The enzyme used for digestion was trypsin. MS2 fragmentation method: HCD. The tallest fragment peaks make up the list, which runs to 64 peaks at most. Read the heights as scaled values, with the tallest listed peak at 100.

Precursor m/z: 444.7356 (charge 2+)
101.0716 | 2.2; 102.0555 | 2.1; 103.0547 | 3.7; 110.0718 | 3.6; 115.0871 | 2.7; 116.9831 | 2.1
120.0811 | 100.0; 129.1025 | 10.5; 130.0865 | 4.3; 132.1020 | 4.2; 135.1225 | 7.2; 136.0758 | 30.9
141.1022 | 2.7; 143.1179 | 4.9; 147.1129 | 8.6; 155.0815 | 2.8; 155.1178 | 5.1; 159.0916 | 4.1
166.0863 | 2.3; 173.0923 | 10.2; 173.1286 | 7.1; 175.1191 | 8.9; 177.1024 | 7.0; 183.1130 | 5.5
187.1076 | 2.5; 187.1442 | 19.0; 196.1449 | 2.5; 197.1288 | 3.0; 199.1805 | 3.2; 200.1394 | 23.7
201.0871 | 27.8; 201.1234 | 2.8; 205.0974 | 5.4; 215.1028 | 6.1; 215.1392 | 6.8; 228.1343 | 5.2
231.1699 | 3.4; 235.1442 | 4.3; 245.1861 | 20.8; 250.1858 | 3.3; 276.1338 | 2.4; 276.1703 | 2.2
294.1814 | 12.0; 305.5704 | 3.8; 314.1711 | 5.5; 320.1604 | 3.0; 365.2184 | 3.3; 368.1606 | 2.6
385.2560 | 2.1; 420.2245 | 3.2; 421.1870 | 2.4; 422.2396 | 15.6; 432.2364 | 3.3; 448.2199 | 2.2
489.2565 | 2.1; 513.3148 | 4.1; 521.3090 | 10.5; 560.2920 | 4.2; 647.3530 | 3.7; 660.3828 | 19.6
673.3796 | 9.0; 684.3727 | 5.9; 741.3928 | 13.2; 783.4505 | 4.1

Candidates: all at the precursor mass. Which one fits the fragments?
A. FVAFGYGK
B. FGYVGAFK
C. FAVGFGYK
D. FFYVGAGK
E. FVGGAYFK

Result: B, FGYVGAFK.

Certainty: confident
Annotated peaks: 120.08 = immonium F; 136.08 = immonium Y; 422.24 = y4; 741.39 = y7; 294.18 = y2; 521.31 = y5; 129.10 = y1-H2O; 147.11 = y1; 177.10 = a2; 684.37 = y6; 205.10 = b2; 228.13 = VGA internal; 130.09 = y1-NH3; 365.22 = y3; 320.16 = GYV internal; 368.16 = b3; 276.13 = GAF internal; 276.17 = y2-H2O